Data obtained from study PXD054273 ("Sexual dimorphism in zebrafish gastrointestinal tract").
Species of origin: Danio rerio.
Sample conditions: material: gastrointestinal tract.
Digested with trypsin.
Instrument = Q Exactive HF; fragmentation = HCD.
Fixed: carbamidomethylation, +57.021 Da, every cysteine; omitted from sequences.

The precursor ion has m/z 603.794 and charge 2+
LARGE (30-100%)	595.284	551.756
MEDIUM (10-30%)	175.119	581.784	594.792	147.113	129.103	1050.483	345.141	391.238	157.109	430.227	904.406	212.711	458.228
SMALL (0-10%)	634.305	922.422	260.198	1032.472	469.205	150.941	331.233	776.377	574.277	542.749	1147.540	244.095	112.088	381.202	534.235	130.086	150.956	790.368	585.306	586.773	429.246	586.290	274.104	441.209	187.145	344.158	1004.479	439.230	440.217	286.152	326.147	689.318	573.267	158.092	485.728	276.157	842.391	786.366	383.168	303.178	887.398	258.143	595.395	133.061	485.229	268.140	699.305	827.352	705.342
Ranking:
  RQTSESTNQR, probability 99%
Theoretical neutral mass: 1205.5749 Da
Share of listed intensity explained: 39%
Protein match: Tmed9 protein (tmed9, Q561X2)
Protein's organism: Danio rerio
Measured neutral mass: 1205.573 Da
Specificity: one end was not made by the enzyme
Order not shown by the fragments: T3-S6
Annotated peaks:
| m/z | ion |
|---|---|
| 595.284 | precursor-NH3++ |
| 175.119 | y1 |
| 594.792 | precursor-H2O++ |
| 1050.483 | y9 |
| 157.109 | y1-H2O |
| 904.406 | b8 |
| 922.422 | y8 |
| 1032.472 | b9 |
| 112.088 | imm(R-NH3) |
| 790.368 | b7 |
| 344.158 | int(TNQ) |
| 1004.479 | a9 |
| 286.152 | y2-NH3 |
| 326.147 | int(TNQ-H2O) |
| 689.318 | b6 |
| 158.092 | y1-NH3 |
| 303.178 | y2 |
| 268.140 | b2-NH3 |